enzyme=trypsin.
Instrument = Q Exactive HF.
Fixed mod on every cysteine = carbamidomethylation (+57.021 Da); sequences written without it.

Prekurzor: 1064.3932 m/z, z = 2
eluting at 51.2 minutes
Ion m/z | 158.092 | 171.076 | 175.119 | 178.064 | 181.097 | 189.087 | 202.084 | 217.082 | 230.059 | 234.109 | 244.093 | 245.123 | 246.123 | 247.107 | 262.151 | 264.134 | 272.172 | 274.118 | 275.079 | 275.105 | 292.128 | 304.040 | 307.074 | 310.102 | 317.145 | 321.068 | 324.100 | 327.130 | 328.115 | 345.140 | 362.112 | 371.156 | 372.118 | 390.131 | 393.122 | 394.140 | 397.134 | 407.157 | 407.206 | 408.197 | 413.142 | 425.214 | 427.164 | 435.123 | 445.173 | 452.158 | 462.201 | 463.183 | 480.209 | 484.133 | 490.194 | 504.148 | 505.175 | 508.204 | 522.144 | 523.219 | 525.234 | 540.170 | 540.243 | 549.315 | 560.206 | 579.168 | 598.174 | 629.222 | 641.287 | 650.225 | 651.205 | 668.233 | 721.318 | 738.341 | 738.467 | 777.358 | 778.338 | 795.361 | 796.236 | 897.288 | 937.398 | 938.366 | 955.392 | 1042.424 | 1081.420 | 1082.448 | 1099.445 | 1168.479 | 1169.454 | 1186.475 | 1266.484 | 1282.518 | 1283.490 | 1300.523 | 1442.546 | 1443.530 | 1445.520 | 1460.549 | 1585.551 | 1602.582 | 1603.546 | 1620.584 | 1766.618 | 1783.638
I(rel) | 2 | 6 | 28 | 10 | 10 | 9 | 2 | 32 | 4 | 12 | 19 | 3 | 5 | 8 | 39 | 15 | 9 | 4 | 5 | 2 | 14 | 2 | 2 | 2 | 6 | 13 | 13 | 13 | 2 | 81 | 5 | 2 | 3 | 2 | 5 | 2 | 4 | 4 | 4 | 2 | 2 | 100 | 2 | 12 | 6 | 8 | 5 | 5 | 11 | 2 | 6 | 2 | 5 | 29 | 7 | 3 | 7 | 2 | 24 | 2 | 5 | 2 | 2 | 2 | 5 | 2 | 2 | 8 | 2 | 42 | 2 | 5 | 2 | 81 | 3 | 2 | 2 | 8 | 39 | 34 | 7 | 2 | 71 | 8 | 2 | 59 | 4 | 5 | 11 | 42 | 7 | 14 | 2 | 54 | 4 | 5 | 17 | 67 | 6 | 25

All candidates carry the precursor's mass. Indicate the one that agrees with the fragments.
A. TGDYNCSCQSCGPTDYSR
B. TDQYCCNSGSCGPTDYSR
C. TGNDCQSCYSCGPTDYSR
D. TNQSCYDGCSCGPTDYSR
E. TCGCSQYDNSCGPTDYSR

The answer is B. How many b and y ions match? 9 for A, 19 for B, 9 for C, 9 for D and 9 for E.

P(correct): 99%
Explained peaks:
mz,ion
425.214,y(3)
795.361,y(7)
345.140,b(3)
1099.445,y(10)
1620.584,y(14)
1186.475,y(11)
1460.549,y(13)
738.341,y(6)
1300.523,y(12)
262.151,y(2)
955.392,y(8)
1042.424,y(9)
217.082,b(2)
508.204,b(4)
175.119,y(1)
1783.638,y(15)
540.243,y(4)
244.093,int DQ
1603.546,y(14)-NH3
264.134,int QY-CO
1443.530,y(13)-NH3
292.128,int QY
327.130,b(3)-H2O
324.100,int YC
321.068,int CC
1283.490,y(12)-NH3
480.209,a(4)
189.087,a(2)
938.366,y(8)-NH3
452.158,int QYC
668.233,b(5)
522.144,int CCNS
1442.546,y(13)-H2O
490.194,b(4)-H2O
1766.618,y(15)-NH3
317.145,a(3)
1602.582,y(14)-H2O
641.287,y(5)
1282.518,y(12)-H2O
362.112,int CNS
275.079,int CN
777.358,y(7)-H2O
407.206,y(3)-H2O
407.157,int DQY
523.219,y(4)-NH3
245.123,y(2)-NH3
484.133,int YCC
778.338,y(7)-NH3
328.115,b(3)-NH3
651.205,b(5)-NH3
598.174,int YCCN
158.092,y(1)-NH3
650.225,b(5)-H2O
721.318,y(6)-NH3
1169.454,y(11)-NH3
202.084,int NS
371.156,int GPTD